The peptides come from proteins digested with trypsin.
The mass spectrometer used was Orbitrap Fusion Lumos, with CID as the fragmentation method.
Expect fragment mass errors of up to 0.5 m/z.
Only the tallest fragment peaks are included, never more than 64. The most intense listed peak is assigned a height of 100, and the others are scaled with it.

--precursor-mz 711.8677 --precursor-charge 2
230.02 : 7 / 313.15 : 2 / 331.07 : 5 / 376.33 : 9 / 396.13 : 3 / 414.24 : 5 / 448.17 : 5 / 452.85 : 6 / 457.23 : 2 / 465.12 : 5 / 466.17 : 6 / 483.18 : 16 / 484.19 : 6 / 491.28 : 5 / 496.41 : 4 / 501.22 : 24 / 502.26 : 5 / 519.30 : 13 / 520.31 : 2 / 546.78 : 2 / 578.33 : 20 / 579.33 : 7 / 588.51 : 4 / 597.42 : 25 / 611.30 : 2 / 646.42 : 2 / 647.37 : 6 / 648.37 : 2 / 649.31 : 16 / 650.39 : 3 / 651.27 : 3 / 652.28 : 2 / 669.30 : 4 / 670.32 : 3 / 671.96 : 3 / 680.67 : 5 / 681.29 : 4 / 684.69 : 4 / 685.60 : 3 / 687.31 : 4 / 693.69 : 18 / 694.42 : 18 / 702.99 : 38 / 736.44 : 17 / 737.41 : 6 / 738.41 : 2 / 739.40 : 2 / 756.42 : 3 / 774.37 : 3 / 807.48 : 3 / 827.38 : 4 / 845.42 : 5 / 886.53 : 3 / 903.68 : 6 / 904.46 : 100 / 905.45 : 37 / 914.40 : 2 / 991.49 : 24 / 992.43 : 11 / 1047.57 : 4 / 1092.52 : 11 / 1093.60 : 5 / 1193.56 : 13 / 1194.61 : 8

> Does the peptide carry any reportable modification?
Yes. Reportable: a TMT 6/10/11-plex tag on K12.

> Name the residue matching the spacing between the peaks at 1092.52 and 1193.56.
A difference of 101.04 is observed; it matches threonine (T), residue mass 101.05.

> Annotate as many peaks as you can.
m/z 904.46: y7
m/z 702.99: p-H2O++
m/z 905.45: y7 M+1
m/z 597.42: y10++
m/z 501.22: b5-H2O
m/z 991.49: y8
m/z 578.33: y3
m/z 736.44: y5
m/z 649.31: y4
m/z 1193.56: y10
m/z 519.30: b5
m/z 1092.52: y9
m/z 992.43: y8 M+1
m/z 376.33: y1
m/z 1194.61: y10 M+1
m/z 579.33: y3 M+1
m/z 230.02: b2
m/z 452.85: y7++
m/z 737.41: y5 M+1
m/z 331.07: b3
m/z 414.24: b4-H2O
m/z 845.42: b9
m/z 1093.60: y9 M+1
m/z 827.38: b9-H2O
m/z 687.31: b7
m/z 669.30: b7-H2O
m/z 1047.57: b11
m/z 496.41: y8++
m/z 774.37: b8
m/z 807.48: y6
m/z 886.53: y7-H2O
m/z 650.39: y4 M+1
m/z 756.42: b8-H2O
m/z 520.31: b5 M+1
m/z 313.15: b3-H2O
m/z 546.78: y9++
m/z 914.40: b10-H2O

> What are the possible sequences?
- TQTTSPASASDK[TMT6plex] | 0.99

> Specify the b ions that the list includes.
b2, b3, b5, b7, b8, b9 and b11.